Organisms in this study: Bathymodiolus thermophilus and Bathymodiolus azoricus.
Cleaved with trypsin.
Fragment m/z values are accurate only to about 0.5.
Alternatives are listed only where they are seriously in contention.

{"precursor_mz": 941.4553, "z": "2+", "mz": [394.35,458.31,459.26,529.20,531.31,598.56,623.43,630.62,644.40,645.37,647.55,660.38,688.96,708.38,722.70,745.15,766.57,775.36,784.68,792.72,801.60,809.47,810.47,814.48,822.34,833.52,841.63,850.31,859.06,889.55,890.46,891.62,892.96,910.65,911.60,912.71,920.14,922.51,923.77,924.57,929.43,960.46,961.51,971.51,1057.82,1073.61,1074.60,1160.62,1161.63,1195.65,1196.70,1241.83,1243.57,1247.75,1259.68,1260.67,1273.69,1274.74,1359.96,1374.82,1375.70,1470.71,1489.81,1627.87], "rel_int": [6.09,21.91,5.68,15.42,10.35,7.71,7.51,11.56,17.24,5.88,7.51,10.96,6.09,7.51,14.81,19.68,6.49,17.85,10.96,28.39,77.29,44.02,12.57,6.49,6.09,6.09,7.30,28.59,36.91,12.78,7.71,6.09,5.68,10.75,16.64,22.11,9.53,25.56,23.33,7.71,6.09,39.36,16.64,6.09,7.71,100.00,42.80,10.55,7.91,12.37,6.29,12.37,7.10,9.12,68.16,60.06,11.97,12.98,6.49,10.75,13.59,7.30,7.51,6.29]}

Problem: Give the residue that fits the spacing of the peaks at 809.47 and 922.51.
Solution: The gap amounts to 113.04; the matching residue is leucine or isoleucine (L/I) at residue mass 113.08.

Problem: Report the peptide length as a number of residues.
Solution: Length: 16 residues.

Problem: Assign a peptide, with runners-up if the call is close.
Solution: RNFIEDNALSVDNLDF
Reliability: 99%

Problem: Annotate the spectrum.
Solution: y3 394.35, y5 623.43, y7 809.47, y8 922.51, b4 531.31, b5 660.38, b6 775.36, b7 889.55, b8 960.46, b9 1073.61, b10 1160.62, b11 1259.68, b11 2+ 630.62, b12 1374.82, b13 2+ 745.15, b14 2+ 801.60, b15 2+ 859.06, b13-H2O 1470.71, y7 M+1 810.47, b7 M+1 890.46, b8 M+1 961.51, b9 M+1 1074.60, b10 M+1 1161.63, b11 M+1 1260.67

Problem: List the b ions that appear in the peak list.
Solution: b4, b5, b6, b7, b8, b9, b10, b11, b12, b13, b14 and b15.